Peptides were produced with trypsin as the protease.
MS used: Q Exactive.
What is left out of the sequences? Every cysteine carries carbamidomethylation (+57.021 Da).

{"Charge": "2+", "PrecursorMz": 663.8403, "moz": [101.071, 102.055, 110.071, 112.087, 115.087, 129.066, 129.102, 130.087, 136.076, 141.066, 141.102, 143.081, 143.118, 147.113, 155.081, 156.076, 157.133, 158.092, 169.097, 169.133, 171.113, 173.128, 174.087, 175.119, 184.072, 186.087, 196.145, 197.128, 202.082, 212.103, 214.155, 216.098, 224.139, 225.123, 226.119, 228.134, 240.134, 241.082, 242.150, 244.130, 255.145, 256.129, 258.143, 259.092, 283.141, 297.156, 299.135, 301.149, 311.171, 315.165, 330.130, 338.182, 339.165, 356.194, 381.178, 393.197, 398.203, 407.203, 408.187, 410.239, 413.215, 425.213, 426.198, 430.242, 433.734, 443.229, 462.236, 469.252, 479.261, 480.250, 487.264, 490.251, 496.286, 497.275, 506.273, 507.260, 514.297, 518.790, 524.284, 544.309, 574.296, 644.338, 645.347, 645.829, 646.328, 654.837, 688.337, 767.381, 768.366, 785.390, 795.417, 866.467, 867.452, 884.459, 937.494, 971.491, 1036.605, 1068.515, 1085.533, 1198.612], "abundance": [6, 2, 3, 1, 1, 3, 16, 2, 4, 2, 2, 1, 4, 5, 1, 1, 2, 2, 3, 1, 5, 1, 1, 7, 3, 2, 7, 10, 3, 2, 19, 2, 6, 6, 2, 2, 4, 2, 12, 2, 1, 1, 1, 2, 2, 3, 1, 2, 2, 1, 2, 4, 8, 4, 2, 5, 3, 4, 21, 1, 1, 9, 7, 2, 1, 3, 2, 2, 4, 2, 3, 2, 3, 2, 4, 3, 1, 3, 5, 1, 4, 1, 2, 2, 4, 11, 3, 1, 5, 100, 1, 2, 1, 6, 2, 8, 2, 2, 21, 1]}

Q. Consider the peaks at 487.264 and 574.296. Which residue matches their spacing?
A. A difference of 87.032 is observed; it matches serine (S), residue mass 87.032.

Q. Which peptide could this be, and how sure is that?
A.
* QLNSVPNSGPSAR (high)

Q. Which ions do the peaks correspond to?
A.
- 101.07: a1
- 112.09: Imm-R-NH3
- 155.08: int(GP)
- 158.09: y1-NH3
- 169.13: int(VP-CO)
- 174.09: int(NS-CO)
- 175.12: y1
- 184.07: int(NS-H2O)
- 197.13: int(VP)
- 202.08: int(NS)
- 212.10: int(PN)
- 214.16: a2
- 224.14: b2-H2O
- 225.12: b2-NH3
- 228.13: int(LN)
- 242.15: b2
- 256.13: int(PSA)
- 283.14: int(NSV-H2O)
- 297.16: int(LNS-H2O)
- 299.14: int(PNS)
- 301.15: int(NSV)
- 311.17: int(VPN)
- 315.17: int(LNS)
- 338.18: b3-H2O
- 339.17: b3-NH3
- 356.19: b3
- 393.20: y8++
- 398.20: int(NSVP)
- 413.22: y4-NH3
- 425.21: b4-H2O
- 426.20: b4-NH3
- 430.24: y4
- 433.73: y9-H2O++
- 443.23: b4
- 469.25: y5-H2O
- 487.26: y5
- 524.28: b5-H2O
- 574.30: y6
- 654.84: precursor-H2O++
- 688.34: y7
- 767.38: y8-H2O
- 768.37: y8-NH3
- 785.39: y8
- 884.46: y9
- 971.49: y10
- 1068.52: y11-NH3
- 1085.53: y11
- 1198.61: y12

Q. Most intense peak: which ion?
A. The ion y8 accounts for m/z 785.390: the last 8 residues (PNSGPSAR), charge 1+.

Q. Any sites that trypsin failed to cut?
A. Zero.

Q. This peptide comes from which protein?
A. DENN domain-containing protein 2A (Dennd2a, Q8C4S8), residues 34 to 46.